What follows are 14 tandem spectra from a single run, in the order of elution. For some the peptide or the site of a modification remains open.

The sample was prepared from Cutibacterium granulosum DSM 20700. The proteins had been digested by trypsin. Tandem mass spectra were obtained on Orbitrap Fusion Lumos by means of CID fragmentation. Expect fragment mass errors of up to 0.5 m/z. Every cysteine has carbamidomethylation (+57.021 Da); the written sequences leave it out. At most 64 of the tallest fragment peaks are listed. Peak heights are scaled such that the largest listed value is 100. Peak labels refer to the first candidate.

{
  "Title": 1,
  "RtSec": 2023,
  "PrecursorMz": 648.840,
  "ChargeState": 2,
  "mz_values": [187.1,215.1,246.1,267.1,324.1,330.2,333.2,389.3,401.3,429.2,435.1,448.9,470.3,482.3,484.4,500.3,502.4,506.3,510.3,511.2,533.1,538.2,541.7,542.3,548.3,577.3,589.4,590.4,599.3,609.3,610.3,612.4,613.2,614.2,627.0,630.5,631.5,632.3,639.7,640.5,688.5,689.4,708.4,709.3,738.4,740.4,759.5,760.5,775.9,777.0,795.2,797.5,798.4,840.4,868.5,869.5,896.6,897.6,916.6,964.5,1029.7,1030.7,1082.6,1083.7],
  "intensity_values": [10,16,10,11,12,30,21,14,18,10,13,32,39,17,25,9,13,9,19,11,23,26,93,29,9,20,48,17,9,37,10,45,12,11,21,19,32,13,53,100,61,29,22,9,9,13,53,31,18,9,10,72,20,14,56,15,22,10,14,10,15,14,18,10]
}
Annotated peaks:
a2+: 187.1
b2+: 215.1
y2+: 246.1
b3+: 330.2
y3+: 333.2
a4+: 401.3
b4+: 429.2
y4+: 470.3
b5-H2O+: 482.3
y10++: 484.4
b5+: 500.3
y6+: 612.4
y6+ isotope: 613.2
parent-H2O++: 639.7
b8-H2O+: 738.4
y7+: 740.4
y8+: 797.5
y8+ isotope: 798.4
y9+: 868.5
y9+ isotope: 869.5
b10+: 964.5
y11+: 1082.6
y11+ isotope: 1083.7
Ranked matches:
1. TLDVAGQAAHSAR (confidence 0.99)
Matched intensity: 35% | Protein: Succinyl-diaminopimelate desuccinylase (H641_07572, U1GFT1) | Position in protein: 182-194 | Measured neutral mass: 1295.665 Da

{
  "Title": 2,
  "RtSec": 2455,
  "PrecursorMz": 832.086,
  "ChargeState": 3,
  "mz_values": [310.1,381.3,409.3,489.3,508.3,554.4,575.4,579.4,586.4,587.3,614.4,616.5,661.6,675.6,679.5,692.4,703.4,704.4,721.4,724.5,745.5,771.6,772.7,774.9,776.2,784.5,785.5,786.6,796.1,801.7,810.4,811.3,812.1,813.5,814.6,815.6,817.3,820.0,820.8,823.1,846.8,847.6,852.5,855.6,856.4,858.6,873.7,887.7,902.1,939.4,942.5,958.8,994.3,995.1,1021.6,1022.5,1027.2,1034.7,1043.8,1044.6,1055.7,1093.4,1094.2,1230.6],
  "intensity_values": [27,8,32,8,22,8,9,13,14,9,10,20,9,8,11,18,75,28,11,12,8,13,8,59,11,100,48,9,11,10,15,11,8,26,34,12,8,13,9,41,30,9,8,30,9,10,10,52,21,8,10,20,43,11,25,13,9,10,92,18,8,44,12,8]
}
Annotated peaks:
y5+: 489.3
y6+: 586.4
b15++: 675.6
y8+: 784.5
y8+ isotope: 785.5
y17++: 813.5
b18++: 820.0
y9+ or b19++: 855.6
y10+: 942.5
b22-H2O++: 994.3
y22++: 1027.2
Ranked matches:
1. GGQVVVVDGGTSHGVAMSAPTPGASVR with an M+1 precursor (confidence 0.30)
2. GGQ[+0.9840]VVVVDGGTSHGVAMSAPTPGASVR (confidence 0.20)
3. another sequence or form (confidence 0.50)
Measured neutral mass: 2493.236 Da (M+1 peak)

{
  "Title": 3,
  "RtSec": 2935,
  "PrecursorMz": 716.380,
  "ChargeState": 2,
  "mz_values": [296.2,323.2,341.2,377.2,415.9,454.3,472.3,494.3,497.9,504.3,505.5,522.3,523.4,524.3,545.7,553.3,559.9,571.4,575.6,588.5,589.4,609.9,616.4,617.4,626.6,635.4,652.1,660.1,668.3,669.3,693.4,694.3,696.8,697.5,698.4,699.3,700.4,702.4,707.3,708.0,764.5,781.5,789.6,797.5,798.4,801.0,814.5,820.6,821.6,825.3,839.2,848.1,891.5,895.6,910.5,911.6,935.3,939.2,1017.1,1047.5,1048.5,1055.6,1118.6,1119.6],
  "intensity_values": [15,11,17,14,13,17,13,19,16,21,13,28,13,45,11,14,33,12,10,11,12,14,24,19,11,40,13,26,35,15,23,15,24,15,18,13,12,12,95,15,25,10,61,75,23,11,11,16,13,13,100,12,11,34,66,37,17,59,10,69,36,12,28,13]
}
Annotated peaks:
y3+: 377.2
a5+: 494.3
b5-H2O+: 504.3
b5+: 522.3
b5+ isotope: 523.4
y8++: 524.3
y9++: 559.9
y10++: 616.4
b6+: 635.4
y11++: 660.1
y5+: 668.3
y5+ isotope: 669.3
parent-H2O++: 707.3
b7+: 764.5
y6+: 797.5
y6+ isotope: 798.4
y7+: 910.5
y7+ isotope: 911.6
y8+: 1047.5
y8+ isotope: 1048.5
b9+: 1055.6
y9+: 1118.6
y9+ isotope: 1119.6
Ranked matches:
1. ISIAHIEYQTEK (confidence 0.99)
Matched intensity: 51% | Protein: Elongation factor Tu (tuf, U1G9Y4) | Position in protein: 65-76 | Measured neutral mass: 1430.745 Da

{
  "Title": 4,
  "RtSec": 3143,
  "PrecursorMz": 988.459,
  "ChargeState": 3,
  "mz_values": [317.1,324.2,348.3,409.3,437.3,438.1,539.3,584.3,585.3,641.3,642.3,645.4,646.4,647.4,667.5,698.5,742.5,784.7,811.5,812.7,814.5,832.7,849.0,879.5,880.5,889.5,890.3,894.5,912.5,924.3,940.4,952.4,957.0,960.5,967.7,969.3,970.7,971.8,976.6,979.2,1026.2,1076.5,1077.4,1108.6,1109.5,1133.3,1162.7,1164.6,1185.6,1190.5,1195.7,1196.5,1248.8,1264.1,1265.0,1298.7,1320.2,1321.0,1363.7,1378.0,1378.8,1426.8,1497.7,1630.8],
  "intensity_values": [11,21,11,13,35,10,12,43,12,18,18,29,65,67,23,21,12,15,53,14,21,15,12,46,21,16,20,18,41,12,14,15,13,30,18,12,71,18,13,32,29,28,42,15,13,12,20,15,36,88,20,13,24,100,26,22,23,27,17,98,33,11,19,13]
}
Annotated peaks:
b3+: 324.2
a4+: 409.3
b4+: 437.3
b4+ isotope: 438.1
b5+: 584.3
b5+ isotope: 585.3
b6+: 641.3
b7+: 698.5
b15++: 742.5
b8+: 811.5
y6+: 879.5
y6+ isotope: 880.5
y15++: 889.5
b9-H2O+: 894.5
b9+: 912.5
y18++: 1026.2
y19++: 1076.5
y9+: 1108.6
y9+ isotope: 1109.5
y20++: 1133.3
b12+: 1185.6
y22++: 1190.5
y10+: 1195.7
y10+ isotope: 1196.5
b13+: 1298.7
y24++: 1320.2
y25++: 1378.0
b14+: 1426.8
b16+: 1630.8
Ranked matches:
1. AHDLFGGLTGTDLQGFHSGGDTECWKR with an M+1 precursor (confidence 0.99)
Matched intensity: 47% | Measured neutral mass: 2962.355 Da (M+1 peak)

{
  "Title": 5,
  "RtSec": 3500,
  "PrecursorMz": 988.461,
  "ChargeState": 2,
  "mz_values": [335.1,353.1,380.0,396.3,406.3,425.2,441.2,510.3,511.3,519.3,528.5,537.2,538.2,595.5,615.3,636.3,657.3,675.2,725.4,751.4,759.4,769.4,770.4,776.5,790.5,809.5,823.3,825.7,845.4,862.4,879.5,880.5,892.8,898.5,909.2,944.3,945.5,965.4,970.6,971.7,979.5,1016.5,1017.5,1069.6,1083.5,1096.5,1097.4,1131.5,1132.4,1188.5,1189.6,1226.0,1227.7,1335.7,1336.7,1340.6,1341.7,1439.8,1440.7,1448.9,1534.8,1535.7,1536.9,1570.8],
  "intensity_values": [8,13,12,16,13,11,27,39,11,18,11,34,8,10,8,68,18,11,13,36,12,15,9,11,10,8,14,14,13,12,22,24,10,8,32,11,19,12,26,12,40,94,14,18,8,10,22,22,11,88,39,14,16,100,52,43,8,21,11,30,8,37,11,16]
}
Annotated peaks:
y2+: 335.1
y3+: 406.3
b5+: 441.2
b6-H2O+: 510.3
y4-H2O+: 519.3
y4+: 537.2
y4+ isotope: 538.2
y5+: 636.3
y6+: 751.4
b9+: 845.4
y7-NH3+: 862.4
y7+: 879.5
parent-H2O++: 979.5
y8+: 1016.5
y8+ isotope: 1017.5
a11+: 1069.6
y9+: 1131.5
y9+ isotope: 1132.4
y10+: 1188.5
y10+ isotope: 1189.6
y11+: 1335.7
y11+ isotope: 1336.7
b13+: 1340.6
b13+ isotope: 1341.7
b14+: 1439.8
b14+ isotope: 1440.7
y13+: 1535.7
y13+ isotope: 1536.9
b15+: 1570.8
Ranked matches:
1. AAQGLSIFGDHQDVMACR (confidence 0.99)
Matched intensity: 66% | Measured neutral mass: 1974.907 Da

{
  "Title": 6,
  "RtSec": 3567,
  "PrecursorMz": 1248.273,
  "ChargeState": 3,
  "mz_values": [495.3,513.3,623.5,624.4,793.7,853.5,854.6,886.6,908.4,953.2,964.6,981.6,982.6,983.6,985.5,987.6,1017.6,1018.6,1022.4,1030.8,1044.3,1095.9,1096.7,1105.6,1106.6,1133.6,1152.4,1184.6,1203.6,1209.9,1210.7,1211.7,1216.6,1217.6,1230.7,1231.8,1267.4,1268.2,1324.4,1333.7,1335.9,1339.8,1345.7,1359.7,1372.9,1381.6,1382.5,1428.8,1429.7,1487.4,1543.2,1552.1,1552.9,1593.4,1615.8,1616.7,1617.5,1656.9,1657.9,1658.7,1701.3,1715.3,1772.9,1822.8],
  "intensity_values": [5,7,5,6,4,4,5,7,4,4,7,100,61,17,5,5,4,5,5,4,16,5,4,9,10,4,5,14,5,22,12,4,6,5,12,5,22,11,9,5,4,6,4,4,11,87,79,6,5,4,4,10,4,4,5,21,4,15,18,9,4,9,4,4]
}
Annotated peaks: none made
Ranked matches: no confident match
Measured neutral mass: 3741.797 Da

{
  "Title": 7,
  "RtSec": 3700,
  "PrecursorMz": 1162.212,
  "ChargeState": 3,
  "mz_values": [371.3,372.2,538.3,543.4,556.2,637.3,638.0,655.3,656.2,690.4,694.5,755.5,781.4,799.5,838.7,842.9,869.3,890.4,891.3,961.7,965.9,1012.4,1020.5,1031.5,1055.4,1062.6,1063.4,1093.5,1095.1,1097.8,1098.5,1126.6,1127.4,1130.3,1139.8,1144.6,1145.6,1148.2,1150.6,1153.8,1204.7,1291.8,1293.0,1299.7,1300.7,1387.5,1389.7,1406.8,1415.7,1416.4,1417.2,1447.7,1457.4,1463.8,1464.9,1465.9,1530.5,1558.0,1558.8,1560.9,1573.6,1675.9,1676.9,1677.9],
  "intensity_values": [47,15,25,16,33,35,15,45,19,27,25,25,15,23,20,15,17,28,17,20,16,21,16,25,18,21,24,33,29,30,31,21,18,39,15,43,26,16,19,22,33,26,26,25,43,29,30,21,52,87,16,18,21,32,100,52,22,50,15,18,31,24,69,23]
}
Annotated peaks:
y3+: 371.3
y3+ isotope: 372.2
b5-H2O+: 538.3
y5+: 543.4
b5+: 556.2
b6-H2O+: 637.3
b6+: 655.3
b6+ isotope: 656.2
y6+: 690.4
b14++ or b8-H2O+: 781.4
b8+: 799.5
y16++: 838.7
y8+: 890.4
y8+ isotope: 891.3
y9+: 961.7
y28+++ or y19++: 1020.5
y10+: 1062.6
y20++: 1093.5
y30+++: 1095.1
b20++: 1097.8
y12+: 1291.8
y12+ isotope: 1293.0
b12+: 1299.7
y25++: 1387.5
y13+: 1406.8
y26++: 1415.7
y14+: 1463.8
b29++: 1558.0
y15-H2O+: 1560.9
y29++: 1573.6
y16+: 1675.9
Ranked matches:
1. SDHSEVGSSYIHFN[+0.9840]FTPDGDKTTASLFGDVPR (confidence 0.65)
2. SDHSEVGSSYIHFNFTPDGDKTTASLFGDVPR with an M+1 precursor (confidence 0.05)
3. another sequence or form (confidence 0.30)
Measured neutral mass: 3483.614 Da

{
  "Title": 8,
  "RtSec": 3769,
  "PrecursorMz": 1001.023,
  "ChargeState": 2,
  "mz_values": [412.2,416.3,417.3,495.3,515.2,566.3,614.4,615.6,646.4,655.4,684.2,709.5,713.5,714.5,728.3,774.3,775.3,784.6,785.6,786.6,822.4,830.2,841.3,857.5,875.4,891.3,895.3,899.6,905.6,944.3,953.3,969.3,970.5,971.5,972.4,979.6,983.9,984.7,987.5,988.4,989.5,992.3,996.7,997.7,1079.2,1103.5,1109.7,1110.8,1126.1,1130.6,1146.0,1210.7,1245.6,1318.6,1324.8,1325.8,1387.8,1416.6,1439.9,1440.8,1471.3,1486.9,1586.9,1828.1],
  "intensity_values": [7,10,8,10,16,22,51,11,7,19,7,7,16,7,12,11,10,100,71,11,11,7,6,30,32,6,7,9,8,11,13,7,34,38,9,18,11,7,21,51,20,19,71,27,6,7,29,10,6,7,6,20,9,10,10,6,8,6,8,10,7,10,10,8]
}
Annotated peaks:
y3+: 416.3
y4+: 515.2
y5+: 614.4
y6+: 713.5
y6+ isotope: 714.5
b7-NH3+: 774.3
y7+: 784.6
b8-NH3+: 875.4
y8+: 899.6
y9-NH3+: 979.6
b9-H2O+: 987.5
b9-NH3+: 988.4
b9-NH3+ isotope: 989.5
parent-H2O++: 992.3
y9+: 996.7
y9+ isotope: 997.7
y10+: 1109.7
y10+ isotope: 1110.8
y11+: 1210.7
b13+: 1387.8
y13+: 1439.9
b14+: 1486.9
Ranked matches:
1. QNTFANN[+0.9840]TIPDAVVVQIR (confidence 0.45)
2. QNTFAN[+0.9840]NTIPDAVVVQIR (confidence 0.35)
3. QN[+0.9840]TFANNTIPDAVVVQIR (confidence 0.10)
Protein: CRISPR-associated protein CasC (L860_05625, A0A9X5LUL6) | Position in protein: 269-286 | Measured neutral mass: 2000.031 Da

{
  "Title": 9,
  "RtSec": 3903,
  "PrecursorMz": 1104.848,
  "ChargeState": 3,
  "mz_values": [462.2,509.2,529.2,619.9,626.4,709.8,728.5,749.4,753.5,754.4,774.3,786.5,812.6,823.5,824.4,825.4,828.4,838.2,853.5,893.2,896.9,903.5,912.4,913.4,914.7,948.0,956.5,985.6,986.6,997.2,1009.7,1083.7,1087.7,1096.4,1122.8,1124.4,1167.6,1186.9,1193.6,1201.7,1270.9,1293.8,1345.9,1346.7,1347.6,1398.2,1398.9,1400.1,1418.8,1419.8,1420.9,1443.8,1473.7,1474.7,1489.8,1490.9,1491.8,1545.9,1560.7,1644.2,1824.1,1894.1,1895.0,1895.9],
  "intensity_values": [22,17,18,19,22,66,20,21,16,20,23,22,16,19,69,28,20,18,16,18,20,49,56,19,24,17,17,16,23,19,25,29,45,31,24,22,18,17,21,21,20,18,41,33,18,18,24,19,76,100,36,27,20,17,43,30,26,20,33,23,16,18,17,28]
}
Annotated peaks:
y13++: 709.8
b7+: 728.5
y7+: 824.4
b18-H2O++: 903.5
b18++: 912.4
b19++: 948.0
b22++: 1096.4
y10+: 1122.8
y11+: 1193.6
y13+: 1418.8
b28++: 1419.8
y14+: 1489.8
y14+ isotope: 1490.9
y15+: 1560.7
b18+: 1824.1
Ranked matches:
1. TPDGEN[+0.9840]LPHSAFDAADLAAPQANALSFDN[+0.9840]QGR (confidence 0.20)
2. TPDGEN[+0.9840]LPHSAFDAADLAAPQANALSFDNQ[+0.9840]GR (confidence 0.10)
3. another sequence or form (confidence 0.70)
Measured neutral mass: 3311.522 Da

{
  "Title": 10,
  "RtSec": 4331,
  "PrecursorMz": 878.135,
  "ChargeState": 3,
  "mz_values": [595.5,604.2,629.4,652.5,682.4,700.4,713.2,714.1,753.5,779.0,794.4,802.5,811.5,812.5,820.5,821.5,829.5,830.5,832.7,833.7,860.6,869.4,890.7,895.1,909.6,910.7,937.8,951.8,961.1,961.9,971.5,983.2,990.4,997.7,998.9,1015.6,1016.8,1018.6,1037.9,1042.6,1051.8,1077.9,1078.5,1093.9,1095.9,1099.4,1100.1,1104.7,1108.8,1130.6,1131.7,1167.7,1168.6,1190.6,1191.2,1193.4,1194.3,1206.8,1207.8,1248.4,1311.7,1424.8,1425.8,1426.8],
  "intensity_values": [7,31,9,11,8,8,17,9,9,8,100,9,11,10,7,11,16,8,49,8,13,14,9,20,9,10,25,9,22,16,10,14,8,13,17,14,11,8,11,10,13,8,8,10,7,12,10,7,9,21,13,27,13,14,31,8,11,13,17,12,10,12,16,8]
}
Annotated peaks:
y5+: 595.5
y12++: 604.2
y6+: 652.5
b14++: 713.2
y7+: 753.5
b8-H2O+: 794.4
y9+ or b9+: 909.6
b20++: 990.4
b21++: 1018.6
y12+: 1206.8
b14+: 1424.8
Ranked matches:
1. VLATPAMQPMLDGVPISGVTGGLSYR with an M+2 precursor (confidence 0.60)
2. another sequence or form (confidence 0.40)
Measured neutral mass: 2631.383 Da (M+2 peak)

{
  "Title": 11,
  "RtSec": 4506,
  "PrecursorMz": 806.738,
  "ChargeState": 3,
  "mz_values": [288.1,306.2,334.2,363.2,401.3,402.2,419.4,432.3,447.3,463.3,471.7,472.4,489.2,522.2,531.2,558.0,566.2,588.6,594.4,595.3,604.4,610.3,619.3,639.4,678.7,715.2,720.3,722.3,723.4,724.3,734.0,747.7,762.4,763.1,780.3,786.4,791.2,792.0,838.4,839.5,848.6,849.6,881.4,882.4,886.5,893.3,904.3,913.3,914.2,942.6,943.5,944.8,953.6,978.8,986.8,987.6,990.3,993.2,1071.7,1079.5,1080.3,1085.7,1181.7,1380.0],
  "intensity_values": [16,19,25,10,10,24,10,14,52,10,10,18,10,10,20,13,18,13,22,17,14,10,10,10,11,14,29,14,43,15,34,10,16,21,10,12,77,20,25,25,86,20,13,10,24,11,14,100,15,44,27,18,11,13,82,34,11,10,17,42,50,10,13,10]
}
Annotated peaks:
b3+: 447.3
b4+: 594.4
b5+: 723.4
b5+ isotope: 724.3
y14++: 734.0
y15++: 762.4
b15-H2O++: 786.4
y16++: 791.2
b6+: 838.4
y17++: 848.6
y8+: 886.5
y18++: 913.3
y19++: 986.8
y20++: 1079.5
Ranked matches:
1. IFWFEN[+0.9840]GGSPIVAIGSADLMHR (confidence 0.85)
2. another sequence or form (confidence 0.15)
Matched intensity: 43% | Protein: Polyphosphate kinase (ppk, U1FC90) | Position in protein: 611-632 | Measured neutral mass: 2417.192 Da

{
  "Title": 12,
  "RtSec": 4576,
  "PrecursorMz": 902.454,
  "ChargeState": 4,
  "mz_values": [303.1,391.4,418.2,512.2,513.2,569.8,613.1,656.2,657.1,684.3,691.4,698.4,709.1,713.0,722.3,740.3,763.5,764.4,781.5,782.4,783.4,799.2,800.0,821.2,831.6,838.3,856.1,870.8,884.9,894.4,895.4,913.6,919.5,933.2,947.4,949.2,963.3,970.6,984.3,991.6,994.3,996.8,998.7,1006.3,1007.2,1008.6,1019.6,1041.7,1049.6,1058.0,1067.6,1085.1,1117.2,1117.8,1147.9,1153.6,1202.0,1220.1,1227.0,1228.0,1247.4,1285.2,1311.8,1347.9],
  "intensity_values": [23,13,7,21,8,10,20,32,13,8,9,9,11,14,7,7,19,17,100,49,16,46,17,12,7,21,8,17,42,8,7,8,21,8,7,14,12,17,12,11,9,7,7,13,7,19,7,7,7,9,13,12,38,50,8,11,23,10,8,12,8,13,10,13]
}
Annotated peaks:
y7++: 391.4
y4+: 512.2
y4+ isotope: 513.2
y13++ or y19+++: 656.2
y6+: 684.3
b7+: 698.4
y14++: 713.0
y15++ or y7-H2O+: 763.5
y7+: 781.5
y7+ isotope: 782.4
y16++: 799.2
y24+++: 870.8
b15++: 884.9
y8+: 894.4
y18++: 919.5
y9-H2O+: 947.4
b16++: 949.2
y19++: 984.3
y20++: 1058.0
y30+++: 1117.2
b20++: 1147.9
b10+: 1153.6
y13+: 1311.8
Ranked matches:
1. AGEPDDLWLRPEIFEQLATLSSDGALPGDHVTR with an M+1 precursor (confidence 0.45)
2. AGEPDDLWLRPEIFEQ[+0.9840]LATLSSDGALPGDHVTR (confidence 0.45)
Protein: CRISPR-associated protein CasA (L860_05635, A0A9X5LVB2) | Position in protein: 339-371 | Measured neutral mass: 3605.787 Da (M+1 peak)

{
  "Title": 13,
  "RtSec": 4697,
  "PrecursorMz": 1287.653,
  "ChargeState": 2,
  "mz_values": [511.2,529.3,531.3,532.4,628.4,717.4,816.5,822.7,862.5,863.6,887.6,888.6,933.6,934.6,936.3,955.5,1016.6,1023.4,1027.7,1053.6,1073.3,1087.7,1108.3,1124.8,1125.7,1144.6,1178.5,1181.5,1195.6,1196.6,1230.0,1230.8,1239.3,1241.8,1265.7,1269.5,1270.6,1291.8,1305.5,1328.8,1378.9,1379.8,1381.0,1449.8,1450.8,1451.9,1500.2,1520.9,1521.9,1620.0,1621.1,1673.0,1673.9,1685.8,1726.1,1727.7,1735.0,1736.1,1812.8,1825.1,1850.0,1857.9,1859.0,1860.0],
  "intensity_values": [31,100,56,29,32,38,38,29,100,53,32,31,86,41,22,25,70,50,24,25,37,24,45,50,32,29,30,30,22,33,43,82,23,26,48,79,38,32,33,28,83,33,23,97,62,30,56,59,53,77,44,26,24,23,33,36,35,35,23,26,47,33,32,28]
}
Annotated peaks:
b5-H2O+: 511.2
b5+: 529.3
y5+: 531.3
y7+: 717.4
y8+: 816.5
y9+: 887.6
b9+: 955.5
y10+: 1016.6
y21++: 1073.3
y11+: 1144.6
b12+: 1196.6
b13-H2O+: 1265.7
y12+: 1291.8
y13+: 1378.9
y13+ isotope: 1379.8
y14+: 1449.8
y14+ isotope: 1450.8
y15+: 1520.9
y15+ isotope: 1521.9
y16+: 1620.0
y16+ isotope: 1621.1
y17+: 1735.0
y17+ isotope: 1736.1
y18+: 1850.0
b18+: 1857.9
b18+ isotope: 1859.0
Ranked matches:
1. DGKEVPVN[+0.9840]DVAASFQEAVADVLTAK (confidence 0.90)
Matched intensity: 47% | Protein: tRNA N6-adenosine threonylcarbamoyltransferase (tsaD, A0A9X5LV26) | Position in protein: 236-260 | Measured neutral mass: 2573.291 Da

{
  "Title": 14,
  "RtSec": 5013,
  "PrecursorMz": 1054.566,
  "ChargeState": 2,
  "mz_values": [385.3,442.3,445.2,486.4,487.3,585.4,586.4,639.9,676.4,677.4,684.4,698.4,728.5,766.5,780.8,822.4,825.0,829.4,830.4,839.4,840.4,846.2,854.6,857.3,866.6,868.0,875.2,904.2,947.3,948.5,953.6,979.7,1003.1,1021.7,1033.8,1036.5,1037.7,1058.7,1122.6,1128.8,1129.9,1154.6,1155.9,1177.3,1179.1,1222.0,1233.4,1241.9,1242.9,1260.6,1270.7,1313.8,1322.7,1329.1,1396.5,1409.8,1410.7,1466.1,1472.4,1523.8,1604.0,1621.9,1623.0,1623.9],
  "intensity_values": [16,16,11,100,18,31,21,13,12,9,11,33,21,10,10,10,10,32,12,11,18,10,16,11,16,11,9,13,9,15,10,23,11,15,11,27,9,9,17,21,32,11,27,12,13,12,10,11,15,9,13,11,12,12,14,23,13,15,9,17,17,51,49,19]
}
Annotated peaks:
y3+: 385.3
y4+: 486.4
y4+ isotope: 487.3
y5+: 585.4
y6+: 698.4
y7+: 829.4
y7+ isotope: 830.4
b8+: 866.6
y15++: 868.0
b9+: 979.7
y10+: 1128.8
y11+: 1241.9
b12-H2O+: 1260.6
b13+: 1409.8
b13+ isotope: 1410.7
b15-H2O+: 1604.0
b15+: 1621.9
b15+ isotope: 1623.0
Ranked matches:
1. STLAAMYQIADIMIVTPLR with an M+1 precursor (confidence 0.75)
2. STLAAMYQ[+0.9840]IADIMIVTPLR (confidence 0.10)
3. another sequence or form (confidence 0.15)
Measured neutral mass: 2107.117 Da (M+1 peak)